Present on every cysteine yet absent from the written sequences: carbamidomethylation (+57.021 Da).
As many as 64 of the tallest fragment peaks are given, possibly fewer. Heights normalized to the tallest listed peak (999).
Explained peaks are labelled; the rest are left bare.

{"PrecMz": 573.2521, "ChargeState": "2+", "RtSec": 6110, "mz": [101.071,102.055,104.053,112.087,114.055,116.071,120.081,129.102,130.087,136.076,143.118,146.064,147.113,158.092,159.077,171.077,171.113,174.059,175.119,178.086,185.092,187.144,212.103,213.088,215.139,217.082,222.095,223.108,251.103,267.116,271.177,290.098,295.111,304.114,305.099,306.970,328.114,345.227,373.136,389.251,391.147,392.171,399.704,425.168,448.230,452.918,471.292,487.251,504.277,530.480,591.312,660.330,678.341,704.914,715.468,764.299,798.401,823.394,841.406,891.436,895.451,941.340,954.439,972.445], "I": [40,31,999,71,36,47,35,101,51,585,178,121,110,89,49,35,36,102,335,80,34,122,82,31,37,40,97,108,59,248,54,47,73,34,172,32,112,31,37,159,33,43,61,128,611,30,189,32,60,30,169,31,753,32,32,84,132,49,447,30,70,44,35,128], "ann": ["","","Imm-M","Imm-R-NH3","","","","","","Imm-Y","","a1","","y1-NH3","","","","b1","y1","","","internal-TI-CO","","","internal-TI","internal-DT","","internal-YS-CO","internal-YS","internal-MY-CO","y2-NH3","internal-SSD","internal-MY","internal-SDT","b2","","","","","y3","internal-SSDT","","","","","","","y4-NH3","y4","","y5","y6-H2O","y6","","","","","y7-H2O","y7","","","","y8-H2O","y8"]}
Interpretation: [Acetyl]-MMYSSDTIR
Match probability: 0.99
Close rivals: none found
Chemical formula: C47H76N12O17S2
Backbone bonds with an ion: 7 of 8
Precursor neutral mass: 1144.490 Da

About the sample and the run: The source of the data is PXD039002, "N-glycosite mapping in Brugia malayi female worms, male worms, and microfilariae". The sample comes from Brugia malayi. Sample details: material: whole worms; time: adult male; treatment: PNGase F deglycosylation in 18O water; extract: total tryptic peptides (no enrichment). The digest was prepared with trypsin. Acquired on Q Exactive.